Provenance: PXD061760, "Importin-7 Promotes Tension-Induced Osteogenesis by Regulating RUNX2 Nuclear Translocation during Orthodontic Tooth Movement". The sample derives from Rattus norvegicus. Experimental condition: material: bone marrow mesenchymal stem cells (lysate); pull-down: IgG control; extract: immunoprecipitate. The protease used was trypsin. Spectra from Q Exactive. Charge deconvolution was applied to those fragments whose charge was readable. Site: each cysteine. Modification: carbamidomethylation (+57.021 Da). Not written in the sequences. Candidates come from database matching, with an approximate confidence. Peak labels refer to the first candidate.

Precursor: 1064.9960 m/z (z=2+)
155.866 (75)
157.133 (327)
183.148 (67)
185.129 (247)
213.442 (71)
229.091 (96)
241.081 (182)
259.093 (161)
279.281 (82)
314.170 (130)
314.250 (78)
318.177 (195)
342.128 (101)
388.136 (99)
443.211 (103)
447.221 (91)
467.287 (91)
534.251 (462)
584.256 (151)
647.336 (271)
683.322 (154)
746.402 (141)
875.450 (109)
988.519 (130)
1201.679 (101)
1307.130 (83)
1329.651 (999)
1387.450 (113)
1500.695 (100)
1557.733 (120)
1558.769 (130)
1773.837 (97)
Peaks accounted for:
mz,ion
318.177,y3 +GNK
447.221,y4 +E
534.251,y5 +S
647.336,y6 +I
746.402,y7 +V
875.450,y8 +E
988.519,y9 +I
1329.651,y12 +PDE
1500.695,y14 +GN
1557.733,y15 +G
185.129,b2 +AI
314.170,b3 +E
443.211,b4 +E
157.133,a2
229.091,internal GGN
241.081,internal EE-H2O
259.093,internal EE
342.128,internal PDE
388.136,internal EEE
584.256,internal PDEIE
683.322,internal PDEIEV
Match: AIEEEGGNPDEIEVISEGNK
Assignment confidence: 0.99
Competing matches: none found
PTMs: none | Molecular formula: C88H141N23O38 | Theoretical neutral mass: 2127.9808 Da | Error: -1.6 ppm | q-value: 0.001 | From protein: Scaffold attachment factor B1 (Safb, O88453) | Location: 64-83 | Species: Rattus norvegicus | Residues whose order the peaks leave open: A1-I2, G7-N8, P9-E11, G18-K20